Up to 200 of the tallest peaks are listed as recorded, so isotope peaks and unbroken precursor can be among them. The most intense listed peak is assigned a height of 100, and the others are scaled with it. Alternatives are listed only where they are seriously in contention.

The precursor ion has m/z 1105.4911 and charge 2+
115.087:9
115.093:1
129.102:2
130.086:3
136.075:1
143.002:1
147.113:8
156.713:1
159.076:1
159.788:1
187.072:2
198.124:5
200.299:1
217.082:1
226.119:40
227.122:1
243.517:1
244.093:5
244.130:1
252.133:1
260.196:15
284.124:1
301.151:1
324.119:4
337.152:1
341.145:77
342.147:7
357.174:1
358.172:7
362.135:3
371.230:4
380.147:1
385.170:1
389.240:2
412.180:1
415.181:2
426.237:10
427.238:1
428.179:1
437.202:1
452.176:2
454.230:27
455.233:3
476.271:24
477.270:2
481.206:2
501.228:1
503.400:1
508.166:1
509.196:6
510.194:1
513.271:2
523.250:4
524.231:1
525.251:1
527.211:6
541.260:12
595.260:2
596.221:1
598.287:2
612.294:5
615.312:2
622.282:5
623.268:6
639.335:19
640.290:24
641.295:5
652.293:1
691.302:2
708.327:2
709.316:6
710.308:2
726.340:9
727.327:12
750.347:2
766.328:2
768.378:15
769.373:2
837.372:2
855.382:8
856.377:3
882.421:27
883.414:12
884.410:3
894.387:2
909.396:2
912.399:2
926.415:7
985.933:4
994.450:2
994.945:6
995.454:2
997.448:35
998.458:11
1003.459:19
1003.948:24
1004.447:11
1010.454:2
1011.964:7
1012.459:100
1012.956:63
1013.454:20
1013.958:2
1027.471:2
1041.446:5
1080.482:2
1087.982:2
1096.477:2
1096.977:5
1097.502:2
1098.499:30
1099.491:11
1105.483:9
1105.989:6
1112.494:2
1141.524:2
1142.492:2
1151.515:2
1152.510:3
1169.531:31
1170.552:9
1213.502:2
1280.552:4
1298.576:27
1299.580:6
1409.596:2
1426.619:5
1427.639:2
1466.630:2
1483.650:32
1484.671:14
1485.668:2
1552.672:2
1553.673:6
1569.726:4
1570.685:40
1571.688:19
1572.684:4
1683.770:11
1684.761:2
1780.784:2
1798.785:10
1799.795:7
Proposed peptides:
1. GEPQDLSGQEATN(+0.98)NEYSEIK (0.75)
2. GEPQDLSGQEATNN(+0.98)EYSEIK (0.20)
Neutral mass: 2208.968 Da
Peak annotations under the best match: 147.113 [y1] | 260.196 [y2] | 389.240 [y3] | 476.271 [y4] | 639.335 [y5] | 768.378 [y6] | 882.421 [y7] | 997.448 [y8] | 1098.499 [y9] | 1169.531 [y10] | 1298.576 [y11] | 1426.619 [y12] | 1483.650 [y13] | 1570.685 [y14] | 1683.770 [y15] | 1798.785 [y16] | 1012.459 [y18^2] | 187.072 [b2] | 284.124 [b3] | 412.180 [b4] | 527.211 [b5] | 640.290 [b6] | 727.327 [b7] | 912.399 [b9] | 1041.446 [b10] | 1112.494 [b11] | 129.102 [y1-H2O] | 130.086 [y1-NH3] | 371.230 [y3-H2O] | 1080.482 [y9-H2O] | 1151.515 [y10-H2O] | 1152.510 [y10-NH3] | 1280.552 [y11-H2O] | 1409.596 [y12-NH3] | 1466.630 [y13-NH3] | 1552.672 [y14-H2O] | 1553.673 [y14-NH3] | 1780.784 [y16-H2O] | 1003.459 [y18-H2O^2] | 1003.948 [y18-NH3^2] | 509.196 [b5-H2O] | 622.282 [b6-H2O] | 623.268 [b6-NH3] | 709.316 [b7-H2O] | 710.308 [b7-NH3] | 766.328 [b8-H2O] | 894.387 [b9-H2O] | 159.076 [a2] | 612.294 [a6] | 884.410 [a9] | 1013.454 [a10] | 1096.477 [precursor-H2O^2] | 1096.977 [precursor-NH3^2] | 1105.483 [precursor^2] | 198.124 [int. PQ-CO] | 217.082 [int. TN(+0.98)] | 226.119 [int. PQ] | 244.093 [int. QD] | 341.145 [int. PQD] | 357.174 [int. QDL] | 362.135 [int. EYS-H2O] | 380.147 [int. EYS] | 454.230 [int. PQDL] | 541.260 [int. PQDLS] | 598.287 [int. PQDLSG] | 136.075 [immonium Y] | 227.122 [int. PQ 13C] | 342.147 [int. PQD 13C] | 455.233 [int. PQDL 13C] | 477.270 [y4 13C] | 641.295 [b6 13C] | 998.458 [y8 13C] | 1004.447 [y18-NH3^2 13C] | 1012.956 [y18^2 13C] | 1105.989 [precursor^2 13C] | 1299.580 [y11 13C] | 1571.688 [y14 13C] | 1572.684 [y14 13C2] | 1684.761 [y15 13C] | 1799.795 [y16 13C]

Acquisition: The sample derives from Homo sapiens. The sample was digested using trypsin. Fragmentation: HCD.